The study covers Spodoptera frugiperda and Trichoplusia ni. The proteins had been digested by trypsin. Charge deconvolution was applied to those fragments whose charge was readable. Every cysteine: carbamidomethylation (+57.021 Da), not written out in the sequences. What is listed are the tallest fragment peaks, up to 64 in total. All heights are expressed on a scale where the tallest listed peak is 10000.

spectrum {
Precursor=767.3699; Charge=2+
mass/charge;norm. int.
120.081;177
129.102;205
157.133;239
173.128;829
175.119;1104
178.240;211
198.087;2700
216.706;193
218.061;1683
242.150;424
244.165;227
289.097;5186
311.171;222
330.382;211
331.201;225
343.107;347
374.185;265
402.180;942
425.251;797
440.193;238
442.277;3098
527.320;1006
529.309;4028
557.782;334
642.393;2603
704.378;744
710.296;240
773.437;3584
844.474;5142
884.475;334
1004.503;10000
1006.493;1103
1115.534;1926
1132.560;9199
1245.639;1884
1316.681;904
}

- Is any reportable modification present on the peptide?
  No, none.

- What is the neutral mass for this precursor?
  From (m/z − 1.00728) × 2 we get 1532.725 Da.

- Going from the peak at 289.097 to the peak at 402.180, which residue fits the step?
  For a gap of 113.083, the match is leucine or isoleucine (L/I), with residue mass 113.084.

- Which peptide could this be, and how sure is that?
  GCALQCAMLSPAVR
Assignment confidence: near certain

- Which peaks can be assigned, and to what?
  175.119 is y1, 218.061 is b2, 242.150 is internal LQ, 289.097 is b3, 374.185 is a4, 402.180 is b4, 425.251 is y4-NH3, 442.277 is y4, 529.309 is y5, 557.782 is y10-H2O²⁺, 642.393 is y6, 773.437 is y7, 844.474 is y8, 1004.503 is y9, 1115.534 is y10-NH3, 1132.560 is y10, 1245.639 is y11, 1316.681 is y12

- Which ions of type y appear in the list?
  y1, y4, y5, y6, y7, y8, y9, y10, y11 and y12.

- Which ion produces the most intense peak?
  m/z 1004.503 is due to y9, that is, the last 9 residues (CAMLSPAVR), charge 1+.